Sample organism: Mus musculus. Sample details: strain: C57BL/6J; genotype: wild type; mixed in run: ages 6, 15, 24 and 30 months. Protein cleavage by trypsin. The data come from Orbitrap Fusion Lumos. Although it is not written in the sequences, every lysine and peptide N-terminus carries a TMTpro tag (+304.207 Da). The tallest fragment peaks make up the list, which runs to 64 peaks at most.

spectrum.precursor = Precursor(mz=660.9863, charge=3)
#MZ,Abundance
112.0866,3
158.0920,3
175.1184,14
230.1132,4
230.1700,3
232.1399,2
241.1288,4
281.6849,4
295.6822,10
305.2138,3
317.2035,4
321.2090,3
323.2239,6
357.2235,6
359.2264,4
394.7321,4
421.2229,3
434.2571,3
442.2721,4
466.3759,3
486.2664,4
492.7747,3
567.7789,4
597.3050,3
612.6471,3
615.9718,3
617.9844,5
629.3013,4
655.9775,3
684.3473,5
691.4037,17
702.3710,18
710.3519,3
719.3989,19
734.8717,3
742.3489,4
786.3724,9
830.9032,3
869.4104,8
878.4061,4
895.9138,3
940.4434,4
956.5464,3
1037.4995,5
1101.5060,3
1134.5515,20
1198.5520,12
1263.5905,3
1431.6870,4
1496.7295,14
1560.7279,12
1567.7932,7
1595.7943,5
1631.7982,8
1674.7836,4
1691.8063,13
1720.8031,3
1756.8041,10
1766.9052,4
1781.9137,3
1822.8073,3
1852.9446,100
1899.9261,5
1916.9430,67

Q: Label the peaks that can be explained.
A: {"175.1184": "y1 +R", "421.2229": "y3 +VM[Oxidation]", "434.2571": "b1 +E", "295.6822": "b2^2 +R", "719.3989": "b3 +E", "492.7747": "b6^2 +PPA", "1431.6870": "b10", "1560.7279": "b11 +E", "158.0920": "y1-17", "357.2235": "y3-64", "486.2664": "y4-64", "786.3724": "y7-64", "1101.5060": "y10-64", "1198.5520": "y11-64", "702.3710": "b3-17", "1496.7295": "b11-64", "1595.7943": "b12-64", "691.4037": "a3", "112.0866": "immonium R-17", "305.2138": "whole tag"}

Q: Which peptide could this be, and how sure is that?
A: EREPPAM[Oxidation]GNEEVM[Oxidation]R (99%)